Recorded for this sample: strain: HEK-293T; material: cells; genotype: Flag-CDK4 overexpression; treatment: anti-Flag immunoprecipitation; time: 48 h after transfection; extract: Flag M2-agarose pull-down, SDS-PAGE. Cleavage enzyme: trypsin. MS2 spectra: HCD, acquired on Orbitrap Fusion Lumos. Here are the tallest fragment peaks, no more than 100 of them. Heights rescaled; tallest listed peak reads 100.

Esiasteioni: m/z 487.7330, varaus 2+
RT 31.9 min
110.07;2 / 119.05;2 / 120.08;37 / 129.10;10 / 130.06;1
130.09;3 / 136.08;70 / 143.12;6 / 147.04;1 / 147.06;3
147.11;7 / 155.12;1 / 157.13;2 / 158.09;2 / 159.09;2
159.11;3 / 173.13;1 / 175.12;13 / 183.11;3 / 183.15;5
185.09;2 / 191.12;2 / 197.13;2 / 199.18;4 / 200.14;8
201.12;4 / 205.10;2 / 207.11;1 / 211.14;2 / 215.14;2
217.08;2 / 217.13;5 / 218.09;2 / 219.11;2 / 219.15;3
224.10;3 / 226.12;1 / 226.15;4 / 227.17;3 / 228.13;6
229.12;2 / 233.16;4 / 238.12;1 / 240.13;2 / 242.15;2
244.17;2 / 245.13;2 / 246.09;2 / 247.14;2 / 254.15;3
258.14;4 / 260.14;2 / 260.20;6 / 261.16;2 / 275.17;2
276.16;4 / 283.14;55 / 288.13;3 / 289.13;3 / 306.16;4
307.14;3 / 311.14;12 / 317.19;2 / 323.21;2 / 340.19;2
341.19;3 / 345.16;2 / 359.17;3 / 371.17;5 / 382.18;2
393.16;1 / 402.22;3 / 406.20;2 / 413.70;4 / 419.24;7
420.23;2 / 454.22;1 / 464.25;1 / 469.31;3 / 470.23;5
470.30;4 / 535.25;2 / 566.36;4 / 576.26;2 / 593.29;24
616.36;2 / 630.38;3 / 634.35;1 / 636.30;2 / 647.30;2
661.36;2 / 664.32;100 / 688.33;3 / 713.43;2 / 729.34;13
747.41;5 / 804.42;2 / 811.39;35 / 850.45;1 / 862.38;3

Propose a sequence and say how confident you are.
  YFAC(+71.04)LMR	very likely

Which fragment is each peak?
120.08: F immonium, 136.08: Y immonium, 158.09: y1-17, 175.12: y1, 191.12: internal FA-28, 218.09: internal AC(+71.04)-28, 219.11: internal FA, 245.13: internal LM, 246.09: internal AC(+71.04), 260.14: internal C(+71.04)L-28, 283.14: a2, 288.13: internal C(+71.04)L, 289.13: y2-17, 306.16: y2, 311.14: b2, 359.17: internal AC(+71.04)L, 382.18: b3, 393.16: internal FAC(+71.04), 402.22: y3-17, 406.20: y6^2+, 419.24: y3, 576.26: y4-17, 593.29: y4, 647.30: y5-17, 664.32: y5, 811.39: y6

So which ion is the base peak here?
m/z 664.32, ion y5, the last 5 residues (ACLMR), charge 1+.

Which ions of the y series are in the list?
y1, y2, y3, y4, y5 and y6.